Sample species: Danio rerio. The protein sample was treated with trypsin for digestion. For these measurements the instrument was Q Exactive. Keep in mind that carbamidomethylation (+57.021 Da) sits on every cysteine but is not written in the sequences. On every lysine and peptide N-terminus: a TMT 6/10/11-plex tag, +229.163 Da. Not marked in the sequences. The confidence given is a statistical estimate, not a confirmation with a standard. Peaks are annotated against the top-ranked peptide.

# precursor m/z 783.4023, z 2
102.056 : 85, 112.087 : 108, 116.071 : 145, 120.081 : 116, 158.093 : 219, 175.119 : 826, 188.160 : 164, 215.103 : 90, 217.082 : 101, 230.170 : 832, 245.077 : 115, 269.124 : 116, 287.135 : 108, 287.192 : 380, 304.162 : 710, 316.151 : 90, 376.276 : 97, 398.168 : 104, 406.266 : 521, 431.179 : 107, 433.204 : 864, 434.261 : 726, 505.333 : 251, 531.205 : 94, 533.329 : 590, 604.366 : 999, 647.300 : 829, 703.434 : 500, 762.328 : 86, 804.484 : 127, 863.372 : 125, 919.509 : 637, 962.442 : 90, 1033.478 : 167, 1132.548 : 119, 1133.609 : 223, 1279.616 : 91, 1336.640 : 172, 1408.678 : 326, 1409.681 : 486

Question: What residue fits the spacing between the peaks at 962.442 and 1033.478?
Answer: A gap of 71.036 fits alanine (A), residue mass 71.037.

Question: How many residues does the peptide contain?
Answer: The peptide is 12 residues long.

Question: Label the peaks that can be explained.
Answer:
102.056 immonium E
112.087 immonium R-NH3
120.081 immonium F
158.093 y1-NH3
175.119 y1
215.103 int DV
217.082 int TD
230.170 whole tag
245.077 int DE
287.135 y2-NH3
287.192 b1
304.162 y2
316.151 int VTD
406.266 a2
431.179 int TDVD
433.204 y3
434.261 b2
505.333 a3
531.205 y4-NH3
533.329 b3
604.366 b4
647.300 y5
703.434 b5
762.328 y6
804.484 b6
863.372 y7
919.509 b7
962.442 y8
1033.478 y9
1132.548 y10
1133.609 b9
1279.616 y11

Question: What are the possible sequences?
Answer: GFVAVTDVDEER [99%]

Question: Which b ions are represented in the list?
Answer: b1, b2, b3, b4, b5, b6, b7 and b9.

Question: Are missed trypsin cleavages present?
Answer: No site was missed.